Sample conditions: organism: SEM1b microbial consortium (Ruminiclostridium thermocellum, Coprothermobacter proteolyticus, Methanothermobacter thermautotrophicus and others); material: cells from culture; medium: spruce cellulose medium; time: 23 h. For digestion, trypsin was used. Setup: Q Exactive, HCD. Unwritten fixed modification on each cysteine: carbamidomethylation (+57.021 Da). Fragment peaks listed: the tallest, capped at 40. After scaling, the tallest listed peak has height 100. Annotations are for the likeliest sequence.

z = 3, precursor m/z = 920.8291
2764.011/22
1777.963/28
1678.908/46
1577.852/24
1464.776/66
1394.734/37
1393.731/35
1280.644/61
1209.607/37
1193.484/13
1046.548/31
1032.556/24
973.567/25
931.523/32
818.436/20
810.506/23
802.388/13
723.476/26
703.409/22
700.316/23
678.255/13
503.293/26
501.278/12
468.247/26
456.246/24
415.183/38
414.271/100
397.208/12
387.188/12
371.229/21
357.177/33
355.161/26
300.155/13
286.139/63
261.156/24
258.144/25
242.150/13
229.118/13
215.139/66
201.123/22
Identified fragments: 261.156 -> y2 +NK, 503.293 -> y4 +NK, 703.409 -> y6 +SI, 818.436 -> y7 +D, 931.523 -> y8 +I, 1046.548 -> y9 +D, 1209.607 -> y10 +Y, 1280.644 -> y11 +A, 1393.731 -> y12 +L, 1464.776 -> y13 +A, 1577.852 -> y14 +L, 1678.908 -> y15 +T, 1777.963 -> y16 +V, 456.246 -> b5, 286.139 -> internal-IDG, 300.155 -> internal-GLE, 415.183 -> internal-DGLE, 1394.734 -> y12 isotope
Candidates: {"AVIDGLEADVVTLALAYDIDSINKNK": "98%"}
Modifications: none
Calculated monoisotopic mass: 2759.4593 Da
Mass error: +2.2 ppm
Cleavages seen: 14 of 25
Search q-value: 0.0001
Protein: Sulfate ABC transporter, periplasmic sulfate-binding protein (Cthe_2531, A3DIF4)
Location: 95-120
Precursor neutral mass: 2759.465 Da
Residues whose order the peaks leave open: A1-G5, L6-V10, S21-I22, N23-K24, N25-K26